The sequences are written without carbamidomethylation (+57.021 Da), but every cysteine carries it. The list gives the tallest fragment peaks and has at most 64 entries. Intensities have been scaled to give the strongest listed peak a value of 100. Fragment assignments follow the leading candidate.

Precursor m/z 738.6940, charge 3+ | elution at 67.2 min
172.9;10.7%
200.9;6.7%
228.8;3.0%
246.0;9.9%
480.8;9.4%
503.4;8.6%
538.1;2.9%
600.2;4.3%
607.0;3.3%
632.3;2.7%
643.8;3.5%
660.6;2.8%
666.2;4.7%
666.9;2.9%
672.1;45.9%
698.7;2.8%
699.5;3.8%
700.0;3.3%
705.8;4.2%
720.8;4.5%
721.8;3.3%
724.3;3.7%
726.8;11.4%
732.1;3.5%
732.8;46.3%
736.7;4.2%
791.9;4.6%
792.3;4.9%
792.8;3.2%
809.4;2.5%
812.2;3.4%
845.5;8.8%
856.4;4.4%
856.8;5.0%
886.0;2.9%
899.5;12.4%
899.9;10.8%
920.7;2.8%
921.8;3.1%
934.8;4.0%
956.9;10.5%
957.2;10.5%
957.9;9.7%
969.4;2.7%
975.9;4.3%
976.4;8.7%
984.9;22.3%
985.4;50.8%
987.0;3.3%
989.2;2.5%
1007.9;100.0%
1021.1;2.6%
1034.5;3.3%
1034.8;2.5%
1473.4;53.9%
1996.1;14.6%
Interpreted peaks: 246.0 y2 +VK, 503.4 y4 +KE, 845.5 y7 +LND, 480.8 y8^2+ +D, 607.0 y10^2+ +HD, 792.3 y13^2+ +WAI, 899.5 y15^2+ +SQ, 956.9 y16^2+ +D, 1007.9 y17^2+ +T, 672.1 y17^3+, 632.3 b6, 856.8 b15^2+, 920.7 b16^2+ +K, 985.4 b17^2+ +E, 1034.5 b18^2+ +V, 1996.1 y17-H2O, 975.9 b17-H2O^2+, 732.8 precursor-H2O^3+
Call: TVTDSQWAIHDDLNDKEVK
Conf.: firm
Mods: none; Calculated monoisotopic mass: 2213.0600 Da; Precursor mass error: +0.1 ppm; Matched intensity: 58%; Bond coverage: 11 of 18; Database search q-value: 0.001; Organism: Desulfobacula toluolica; Stretches of unproven order: T1-V2, S5-Q6, W7-I9, H10-D11, L13-D15

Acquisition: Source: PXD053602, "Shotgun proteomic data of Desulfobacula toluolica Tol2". The sample originates from Desulfobacula toluolica Tol2. The study compares proteomes of the sulfate-reducing bacterium Desulfobacula toluolica Tol2 grown on different organic substrates, as part of a comparative proteogenomic analysis of six Desulfobacteraceae members. Soluble proteins were analysed by gel-free shotgun proteomics for each substrate condition. Experimental condition: strain: Tol2; material: cells. Protein digestion was performed with trypsin. Mass spectrometer used: Bruker Daltonics amaZon series. Low-resolution MS/MS; allow 0.5 m/z on fragment masses.